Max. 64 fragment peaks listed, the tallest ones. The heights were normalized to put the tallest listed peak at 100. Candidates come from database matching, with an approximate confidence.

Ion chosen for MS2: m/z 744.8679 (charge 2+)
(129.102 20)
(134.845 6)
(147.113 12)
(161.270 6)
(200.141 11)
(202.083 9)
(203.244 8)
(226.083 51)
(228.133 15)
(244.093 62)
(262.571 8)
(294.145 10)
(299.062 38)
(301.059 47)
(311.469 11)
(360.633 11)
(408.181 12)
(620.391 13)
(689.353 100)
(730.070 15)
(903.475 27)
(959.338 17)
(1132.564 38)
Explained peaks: y1 (147.113) | y6 (689.353) | y8 (903.475) | y10 (1132.564) | b2 (244.093) | y1-H2O (129.102) | b2-H2O (226.083) | int(NI-CO) (200.141) | int(SN) (202.083) | int(NI) (228.133)
Plausible peptides:
- ENINDTISNNNIK [0.90]
Modifications: none | Elemental formula: C60H101N19O25 | Calculated mass: 1487.7216 Da | Precursor error: -0.2 ppm | Backbone bonds with an ion: 5 of 12 | Species: Plasmodium falciparum | Neutral mass: 1487.721 Da | Order not shown by the fragments: E1-N2, N4-D5, T6-I7, S8-I12

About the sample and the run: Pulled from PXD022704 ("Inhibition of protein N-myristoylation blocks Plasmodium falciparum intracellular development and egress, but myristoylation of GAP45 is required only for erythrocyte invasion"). This sample is of Plasmodium falciparum 3D7 origin. The study tests how inhibiting N-myristoyltransferase with IMP-1002 during schizogony affects protein myristoylation in synchronized blood-stage Plasmodium falciparum. Parasites were metabolically labelled with the myristic acid analogue YnMyr for 11 hours (34 to 45 hours post-invasion) in the presence of IMP-1002 or DMSO. Labelled proteins were click-tagged, enriched on neutravidin and quantified label-free, with 3 biological replicates each injected 3 times. Experimental condition: strain: 3D7; material: schizont-stage parasites (saponin-lysed infected erythrocytes); treatment: vehicle (DMSO); time: 11 hours labelling, 34 to 45 hours post-invasion; medium: RPMI 1640 with Albumax II; extract: YnMyr-labelled proteins, neutravidin enriched. Peptides were generated by digestion with trypsin. Instrument: Q Exactive.